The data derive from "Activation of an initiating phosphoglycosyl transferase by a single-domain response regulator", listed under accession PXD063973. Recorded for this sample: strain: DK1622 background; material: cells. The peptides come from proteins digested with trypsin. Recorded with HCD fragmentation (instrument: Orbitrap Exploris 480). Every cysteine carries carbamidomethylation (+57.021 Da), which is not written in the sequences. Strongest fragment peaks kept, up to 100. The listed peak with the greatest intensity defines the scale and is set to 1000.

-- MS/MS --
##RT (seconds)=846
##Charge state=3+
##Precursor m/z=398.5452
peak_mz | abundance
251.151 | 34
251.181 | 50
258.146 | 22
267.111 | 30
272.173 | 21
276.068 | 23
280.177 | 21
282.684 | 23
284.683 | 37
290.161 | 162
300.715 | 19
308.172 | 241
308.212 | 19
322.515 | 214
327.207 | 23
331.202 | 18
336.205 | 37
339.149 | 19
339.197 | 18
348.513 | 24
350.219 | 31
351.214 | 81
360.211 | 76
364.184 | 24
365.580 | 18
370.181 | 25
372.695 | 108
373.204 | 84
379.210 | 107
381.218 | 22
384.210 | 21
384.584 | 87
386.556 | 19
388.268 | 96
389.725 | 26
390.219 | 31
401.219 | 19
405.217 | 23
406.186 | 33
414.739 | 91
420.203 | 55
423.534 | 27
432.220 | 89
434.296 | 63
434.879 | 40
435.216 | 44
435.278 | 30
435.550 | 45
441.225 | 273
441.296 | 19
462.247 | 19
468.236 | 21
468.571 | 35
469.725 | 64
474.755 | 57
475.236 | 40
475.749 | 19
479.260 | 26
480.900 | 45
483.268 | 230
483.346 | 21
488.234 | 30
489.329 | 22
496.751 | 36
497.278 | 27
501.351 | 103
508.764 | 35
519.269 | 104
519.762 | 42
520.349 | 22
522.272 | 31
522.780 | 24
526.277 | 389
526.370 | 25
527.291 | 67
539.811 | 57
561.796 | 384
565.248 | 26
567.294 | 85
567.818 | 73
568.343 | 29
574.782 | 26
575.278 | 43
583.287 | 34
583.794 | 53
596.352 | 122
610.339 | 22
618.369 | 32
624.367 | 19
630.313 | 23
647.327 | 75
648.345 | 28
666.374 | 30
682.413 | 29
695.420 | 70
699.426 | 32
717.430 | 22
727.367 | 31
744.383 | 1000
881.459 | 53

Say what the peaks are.
308.17 internal GIH
364.18 y6-NH3²⁺
372.70 y6²⁺
379.21 internal AGIH
406.19 y3
441.23 y7²⁺
519.27 y4
526.28 y9²⁺
561.80 y10²⁺
647.33 y5
744.38 y6

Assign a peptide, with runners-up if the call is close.
AAGIHPQLCAR (99%)